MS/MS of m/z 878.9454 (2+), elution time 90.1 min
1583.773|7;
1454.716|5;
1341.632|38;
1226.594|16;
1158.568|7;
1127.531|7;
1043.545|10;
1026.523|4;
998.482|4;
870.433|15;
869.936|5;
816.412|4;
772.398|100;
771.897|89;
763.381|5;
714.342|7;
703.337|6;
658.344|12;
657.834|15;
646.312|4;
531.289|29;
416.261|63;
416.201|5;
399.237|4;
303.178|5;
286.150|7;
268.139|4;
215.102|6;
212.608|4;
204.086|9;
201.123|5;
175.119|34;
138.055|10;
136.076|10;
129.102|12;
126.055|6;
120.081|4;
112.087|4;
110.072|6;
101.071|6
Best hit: VDVERDNLID(cam)DLQR
Match probability: 75%
Precursor neutral mass: 1755.876 Da
Peak annotations: y12^2 13C (772.40), y12^2 (771.90), y3 (416.26), b11 (1341.63), y1 (175.12), y4 (531.29), b10 (1226.59), y10^2 (657.83), precursor-NH3^2 (870.43), y8 (1043.55), y2-NH3 (286.15), b6 (714.34), y9 (1158.57), y5 (703.34), imm. Q (101.07), b2 (215.10), y2 (303.18), b12 (1454.72), y12-NH3^2 (763.38), precursor-H2O^2 (869.94), y6 (816.41), y8-NH3 (1026.52), imm. R-NH3 (112.09), y3-NH3 (399.24)

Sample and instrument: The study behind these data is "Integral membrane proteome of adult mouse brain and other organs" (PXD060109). Species sampled: Mus musculus. Sample conditions: genotype: wild type; material: bladder; extract: integral membrane fraction (carbonate-extracted); time: adult. Digestion of the proteins employed trypsin.